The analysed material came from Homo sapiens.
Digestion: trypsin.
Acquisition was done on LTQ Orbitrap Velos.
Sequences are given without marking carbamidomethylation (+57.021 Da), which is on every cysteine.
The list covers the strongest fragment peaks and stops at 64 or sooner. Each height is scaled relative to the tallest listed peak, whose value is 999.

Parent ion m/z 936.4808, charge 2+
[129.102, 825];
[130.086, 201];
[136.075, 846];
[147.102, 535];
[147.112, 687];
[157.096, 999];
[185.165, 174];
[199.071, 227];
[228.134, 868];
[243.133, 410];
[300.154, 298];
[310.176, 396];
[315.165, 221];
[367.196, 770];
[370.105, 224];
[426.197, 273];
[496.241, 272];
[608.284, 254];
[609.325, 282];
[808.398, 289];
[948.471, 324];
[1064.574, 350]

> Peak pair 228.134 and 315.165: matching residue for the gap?
Observed difference: 87.031. Matching residue: serine (S). Residue mass: 87.032.

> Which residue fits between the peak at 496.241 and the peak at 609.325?
The gap equals 113.084 and corresponds to leucine or isoleucine (L/I), which has a residue mass of 113.084.

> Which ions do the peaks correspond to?
y1+ +K: 147.112
y2+ +Y: 310.176
y3+ +G: 367.196
y4+ +E: 496.241
y5+ +L: 609.325
y9+: 1064.574
b1+ +(carb)-L: 157.096
b2+ +A: 228.134
b3+ +S: 315.165
b7+: 808.398
y1-NH3+: 130.086
y8-NH3+: 948.471
b4-H2O+: 426.197
a1+: 129.102
internal-EL: 243.133
internal-LEG: 300.154
immonium Y: 136.075

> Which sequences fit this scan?
(carb)-LASELNHVQEVLEGYK
How sure: 90%
Lower-ranked matches: -

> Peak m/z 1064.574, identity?
m/z 1064.574 = y9+; the last 9 residues (VQEVLEGYK), charge 1+.

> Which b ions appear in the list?
b1, b2, b3 and b7.

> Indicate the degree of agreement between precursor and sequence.
Referenced to the computed m/z of 936.4785, the error is +2.4 ppm.

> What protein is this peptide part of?
Keratin, type II cuticular Hb3 (KRT83, P78385), residues 181 to 196 (other genes whose proteins hold it: 4).